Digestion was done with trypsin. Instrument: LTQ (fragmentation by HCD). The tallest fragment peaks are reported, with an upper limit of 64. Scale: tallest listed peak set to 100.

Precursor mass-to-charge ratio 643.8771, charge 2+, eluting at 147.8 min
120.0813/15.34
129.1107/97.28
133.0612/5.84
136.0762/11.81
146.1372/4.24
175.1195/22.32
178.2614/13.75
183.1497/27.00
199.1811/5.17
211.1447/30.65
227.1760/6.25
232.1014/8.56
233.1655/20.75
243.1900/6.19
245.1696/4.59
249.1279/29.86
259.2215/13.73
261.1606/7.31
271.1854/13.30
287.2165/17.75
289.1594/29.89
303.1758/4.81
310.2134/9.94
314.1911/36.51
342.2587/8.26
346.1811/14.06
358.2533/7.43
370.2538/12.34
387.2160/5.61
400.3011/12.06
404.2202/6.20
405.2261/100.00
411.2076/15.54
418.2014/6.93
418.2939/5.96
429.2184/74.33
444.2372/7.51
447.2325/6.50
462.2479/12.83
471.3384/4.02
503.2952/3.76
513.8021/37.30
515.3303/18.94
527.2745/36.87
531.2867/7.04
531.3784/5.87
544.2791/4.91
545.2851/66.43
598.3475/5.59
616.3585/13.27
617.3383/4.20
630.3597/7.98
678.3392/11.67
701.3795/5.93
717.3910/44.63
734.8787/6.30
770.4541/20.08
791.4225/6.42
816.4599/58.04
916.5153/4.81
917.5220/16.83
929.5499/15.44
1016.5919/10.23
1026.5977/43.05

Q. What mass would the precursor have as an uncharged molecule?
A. The expression (m/z − 1.00728) × 2 evaluates to 1285.740 Da.

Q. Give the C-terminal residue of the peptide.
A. Arginine, R.

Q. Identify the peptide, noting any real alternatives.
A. FLPLVSDGALVR
Confidence: very strong

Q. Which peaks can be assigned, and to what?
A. 816.4599 y8 | 717.3910 y7 | 1026.5977 y10 | 513.8021 y10^2+ | 175.1195 y1 | 233.1655 a2 | 515.3303 y5 | 929.5499 y9 | 120.0813 imm F | 310.2134 internal PLV | 630.3597 y6 | 261.1606 b2

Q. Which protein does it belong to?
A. asparagine synthase (glutamine-hydrolyzing) (asnB, Q2KC64), residues 554 to 565.

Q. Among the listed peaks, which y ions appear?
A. y1, y5, y6, y7, y8, y9 and y10.

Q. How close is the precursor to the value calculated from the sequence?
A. Calculated m/z: 643.8770; error: +0.2 ppm.

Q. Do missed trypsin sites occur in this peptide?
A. Missed sites: 0.